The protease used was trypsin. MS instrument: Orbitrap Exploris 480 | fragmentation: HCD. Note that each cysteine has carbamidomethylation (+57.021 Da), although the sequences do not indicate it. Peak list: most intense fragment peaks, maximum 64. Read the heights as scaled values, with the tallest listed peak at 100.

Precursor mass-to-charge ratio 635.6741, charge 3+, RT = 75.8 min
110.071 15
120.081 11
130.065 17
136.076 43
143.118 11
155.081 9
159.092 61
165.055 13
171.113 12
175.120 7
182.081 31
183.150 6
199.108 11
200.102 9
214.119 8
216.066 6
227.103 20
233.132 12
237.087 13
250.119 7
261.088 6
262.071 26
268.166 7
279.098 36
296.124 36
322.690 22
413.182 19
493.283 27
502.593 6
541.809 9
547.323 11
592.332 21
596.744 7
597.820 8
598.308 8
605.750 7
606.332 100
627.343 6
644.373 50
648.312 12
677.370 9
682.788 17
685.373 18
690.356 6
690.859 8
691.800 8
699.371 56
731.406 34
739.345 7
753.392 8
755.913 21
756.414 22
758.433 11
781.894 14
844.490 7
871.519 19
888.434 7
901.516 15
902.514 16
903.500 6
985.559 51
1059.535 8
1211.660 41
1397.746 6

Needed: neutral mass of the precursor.
Applying (m/z − 1.00728) × 3 yields 1904.000 Da.

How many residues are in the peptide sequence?
It contains 16 residues.

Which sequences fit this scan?
AVVHTHLLNPEWLVNY
Chance of being right: 0.95

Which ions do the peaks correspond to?
182.081: y1, 296.124: y2, 171.113: b2, 758.433: b7, 871.519: b8, 985.559: b9, 493.283: b9^2, 541.809: b10^2, 1211.660: b11, 606.332: b11^2, 1397.746: b12, 699.371: b12^2, 755.913: b13^2, 279.098: y2-17, 627.343: b6-18, 597.820: b11-17^2, 690.859: b12-17^2, 143.118: a2, 199.108: int PE-28, 214.119: int VN, 227.103: int PE, 413.182: int PEW, 110.071: H immonium, 136.076: Y immonium, 159.092: W immonium, 756.414: b13^2+i

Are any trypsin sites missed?
The peptide contains none.